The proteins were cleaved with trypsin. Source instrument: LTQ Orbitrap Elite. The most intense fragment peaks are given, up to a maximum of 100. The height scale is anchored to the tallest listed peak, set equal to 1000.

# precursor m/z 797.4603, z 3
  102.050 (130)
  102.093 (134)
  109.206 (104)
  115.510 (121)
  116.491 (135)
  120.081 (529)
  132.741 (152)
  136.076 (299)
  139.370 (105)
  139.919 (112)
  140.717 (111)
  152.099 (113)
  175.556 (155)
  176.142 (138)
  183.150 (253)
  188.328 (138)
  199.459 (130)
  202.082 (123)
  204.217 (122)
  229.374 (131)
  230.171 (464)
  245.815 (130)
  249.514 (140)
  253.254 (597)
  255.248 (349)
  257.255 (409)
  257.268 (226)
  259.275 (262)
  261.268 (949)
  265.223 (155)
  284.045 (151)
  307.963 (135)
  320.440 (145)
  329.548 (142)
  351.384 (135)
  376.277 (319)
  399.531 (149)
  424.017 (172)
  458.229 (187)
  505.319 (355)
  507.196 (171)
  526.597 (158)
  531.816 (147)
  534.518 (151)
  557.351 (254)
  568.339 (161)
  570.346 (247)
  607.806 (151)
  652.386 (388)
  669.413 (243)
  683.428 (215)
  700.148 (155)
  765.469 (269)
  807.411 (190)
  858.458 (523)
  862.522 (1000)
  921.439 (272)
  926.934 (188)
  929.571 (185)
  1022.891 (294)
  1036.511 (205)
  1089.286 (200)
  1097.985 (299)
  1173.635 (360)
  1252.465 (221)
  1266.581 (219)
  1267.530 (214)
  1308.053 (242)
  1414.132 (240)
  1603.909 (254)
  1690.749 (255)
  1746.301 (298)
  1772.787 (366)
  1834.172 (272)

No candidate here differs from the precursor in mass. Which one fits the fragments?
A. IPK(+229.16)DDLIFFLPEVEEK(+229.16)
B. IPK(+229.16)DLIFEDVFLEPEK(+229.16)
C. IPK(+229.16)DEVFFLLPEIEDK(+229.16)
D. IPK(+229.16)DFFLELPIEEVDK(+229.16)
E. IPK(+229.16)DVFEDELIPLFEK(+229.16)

Candidate E.

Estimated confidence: very high, 99%
Explained peaks:
mz,ion
120.08,imm(F)
183.15,a2
230.17,intact tag
376.28,y1
505.32,y2
570.35,int PK(+229.16)D
652.39,y3
669.41,int PK(+229.16)DV
683.43,b4
765.47,y4
862.52,y5
929.57,b6
1173.64,b8